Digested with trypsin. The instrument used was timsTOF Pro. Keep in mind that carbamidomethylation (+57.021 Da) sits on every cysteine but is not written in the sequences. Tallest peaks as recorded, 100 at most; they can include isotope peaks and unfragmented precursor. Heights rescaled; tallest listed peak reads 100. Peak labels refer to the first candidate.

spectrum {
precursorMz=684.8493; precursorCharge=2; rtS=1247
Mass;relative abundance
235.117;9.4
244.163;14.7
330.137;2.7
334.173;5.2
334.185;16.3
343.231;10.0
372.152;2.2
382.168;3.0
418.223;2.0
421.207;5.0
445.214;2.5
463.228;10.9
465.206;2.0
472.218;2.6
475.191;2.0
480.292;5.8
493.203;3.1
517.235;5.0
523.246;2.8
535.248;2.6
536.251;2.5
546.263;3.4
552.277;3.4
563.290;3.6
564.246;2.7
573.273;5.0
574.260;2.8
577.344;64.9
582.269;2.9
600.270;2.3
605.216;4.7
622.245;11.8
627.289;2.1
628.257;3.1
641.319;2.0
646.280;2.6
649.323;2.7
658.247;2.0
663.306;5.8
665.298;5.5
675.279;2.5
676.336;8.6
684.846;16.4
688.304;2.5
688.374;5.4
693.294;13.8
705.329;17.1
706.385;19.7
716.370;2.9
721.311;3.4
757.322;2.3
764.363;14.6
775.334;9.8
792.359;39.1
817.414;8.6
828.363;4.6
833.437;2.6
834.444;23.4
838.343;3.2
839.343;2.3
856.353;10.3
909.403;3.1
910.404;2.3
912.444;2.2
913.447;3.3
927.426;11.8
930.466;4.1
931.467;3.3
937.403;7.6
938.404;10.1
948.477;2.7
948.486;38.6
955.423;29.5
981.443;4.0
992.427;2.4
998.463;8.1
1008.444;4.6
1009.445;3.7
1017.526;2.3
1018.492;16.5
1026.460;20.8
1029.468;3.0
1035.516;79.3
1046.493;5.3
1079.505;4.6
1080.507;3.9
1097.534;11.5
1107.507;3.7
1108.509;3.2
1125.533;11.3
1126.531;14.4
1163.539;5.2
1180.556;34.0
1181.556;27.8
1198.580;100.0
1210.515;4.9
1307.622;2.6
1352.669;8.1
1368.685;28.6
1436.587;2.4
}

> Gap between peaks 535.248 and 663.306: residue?
That is a gap of 128.058, so it matches glutamine (Q) (residue mass 128.059).

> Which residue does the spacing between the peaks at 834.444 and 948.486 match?
The two peaks differ by 114.042; this matches asparagine (N), residue mass 114.043.

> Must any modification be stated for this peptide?
No.

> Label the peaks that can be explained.
235.117 internal PH | 244.163 y2 | 330.137 internal SNQ | 334.173 b3 | 334.185 internal PHV | 343.231 y3 | 372.152 internal NQE | 421.207 b4 | 463.228 internal EPHV | 480.292 y4 | 493.203 internal YSNQ | 517.235 b5-H2O | 535.248 b5 | 577.344 y5 | 646.280 b6-NH3 | 649.323 y11++ | 663.306 b6 | 676.336 p-NH3++ | 684.846 p++ | 688.374 y6-H2O | 706.385 y6 | 792.359 b7 | 817.414 y7-NH3 | 834.444 y7 | 930.466 y8-H2O | 931.467 y8-H2O M+1 | 948.486 y8 | 998.463 a9 | 1008.444 b9-H2O | 1009.445 b9-H2O M+1 | 1018.492 y9-NH3 | 1026.460 b9 | 1035.516 y9 | 1097.534 a10 | 1107.507 b10-H2O | 1108.509 b10-H2O M+1 | 1125.533 b10 | 1126.531 b10 M+1 | 1180.556 y10-H2O | 1181.556 y10-H2O M+1 | 1198.580 y10 | 1368.685 p

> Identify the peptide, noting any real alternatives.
{"AVYSNQEPHVPK": 0.99}

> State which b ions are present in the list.
b3, b4, b5, b6, b7, b9 and b10.

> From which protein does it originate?
Pentraxin family member (A0A8C1IN84, Cyprinus carpio), residues 194 to 205 (shared; other genes: 4).